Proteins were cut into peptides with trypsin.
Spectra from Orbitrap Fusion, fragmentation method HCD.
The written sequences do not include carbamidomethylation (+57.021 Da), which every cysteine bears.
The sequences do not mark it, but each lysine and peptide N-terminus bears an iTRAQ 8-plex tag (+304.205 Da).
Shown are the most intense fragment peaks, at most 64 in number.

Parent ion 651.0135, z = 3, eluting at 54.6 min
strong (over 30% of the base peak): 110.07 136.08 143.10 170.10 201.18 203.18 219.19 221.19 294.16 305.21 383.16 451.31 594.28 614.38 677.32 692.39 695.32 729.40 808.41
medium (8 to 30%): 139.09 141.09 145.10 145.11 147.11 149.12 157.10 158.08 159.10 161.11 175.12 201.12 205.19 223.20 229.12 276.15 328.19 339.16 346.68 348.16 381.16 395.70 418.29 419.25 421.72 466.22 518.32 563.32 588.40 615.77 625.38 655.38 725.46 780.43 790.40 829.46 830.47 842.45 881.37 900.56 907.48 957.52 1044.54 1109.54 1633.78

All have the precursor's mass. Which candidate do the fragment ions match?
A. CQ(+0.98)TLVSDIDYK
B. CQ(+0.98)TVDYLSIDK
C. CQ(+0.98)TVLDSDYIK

CQ(+0.98)TLVSDIDYK, listed as A. A count of matched b and y ions gives 10 for A, 3 for B and 6 for C.

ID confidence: near certain
Annotation:
mz,ion
136.08,immonium Y
305.21,cleaved tag
451.31,y1+
563.32,y7-H2O++
594.28,b2+
614.38,y2+
677.32,b3-H2O+
695.32,b3+
729.40,y3+
790.40,b4-H2O+
808.41,b4+
907.48,b5+
957.52,y5+
1044.54,y6+
1109.54,b7+